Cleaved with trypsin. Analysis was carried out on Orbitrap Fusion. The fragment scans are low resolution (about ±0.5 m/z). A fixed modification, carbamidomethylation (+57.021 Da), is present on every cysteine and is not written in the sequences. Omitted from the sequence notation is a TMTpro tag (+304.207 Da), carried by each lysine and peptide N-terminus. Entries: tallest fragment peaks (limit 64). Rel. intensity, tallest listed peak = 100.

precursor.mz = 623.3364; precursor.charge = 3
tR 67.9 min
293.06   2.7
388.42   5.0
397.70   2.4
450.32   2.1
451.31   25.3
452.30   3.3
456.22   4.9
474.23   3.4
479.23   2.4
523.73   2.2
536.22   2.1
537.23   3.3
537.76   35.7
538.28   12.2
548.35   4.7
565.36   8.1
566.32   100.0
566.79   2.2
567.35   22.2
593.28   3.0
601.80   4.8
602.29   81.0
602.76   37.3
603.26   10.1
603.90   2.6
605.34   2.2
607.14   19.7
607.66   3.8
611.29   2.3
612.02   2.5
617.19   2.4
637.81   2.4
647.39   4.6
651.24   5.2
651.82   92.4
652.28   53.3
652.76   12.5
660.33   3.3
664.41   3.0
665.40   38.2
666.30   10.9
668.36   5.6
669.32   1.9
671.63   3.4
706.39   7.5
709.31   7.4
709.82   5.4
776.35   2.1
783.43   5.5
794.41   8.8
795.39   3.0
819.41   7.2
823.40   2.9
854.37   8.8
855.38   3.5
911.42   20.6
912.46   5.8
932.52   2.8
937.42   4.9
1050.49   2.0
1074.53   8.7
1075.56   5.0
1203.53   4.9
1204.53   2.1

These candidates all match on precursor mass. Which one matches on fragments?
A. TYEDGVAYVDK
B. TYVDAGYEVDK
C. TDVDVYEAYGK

B
Matched fragment ions of the b and y series: 5 for A, 12 for B and 3 for C.

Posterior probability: 99%
Fragment ions: 566.32 [y2], 651.82 [b9++], 602.29 [b8++], 665.40 [y3], 537.76 [b7++], 451.31 [y1], 911.42 [b6], 666.30 [y3 isotope], 854.37 [b5], 794.41 [y4], 1074.53 [b7], 709.31 [b10++], 912.46 [b6 isotope], 668.36 [b3], 783.43 [b4], 1075.56 [b7 isotope], 456.22 [b6++], 1203.53 [b8], 548.35 [y2-H2O], 647.39 [y3-H2O], 855.38 [b5 isotope], 452.30 [y1 isotope], 593.28 [b8-H2O++], 795.39 [y4 isotope], 397.70 [y4++], 479.23 [y5++], 1204.53 [b8 isotope], 669.32 [b3 isotope]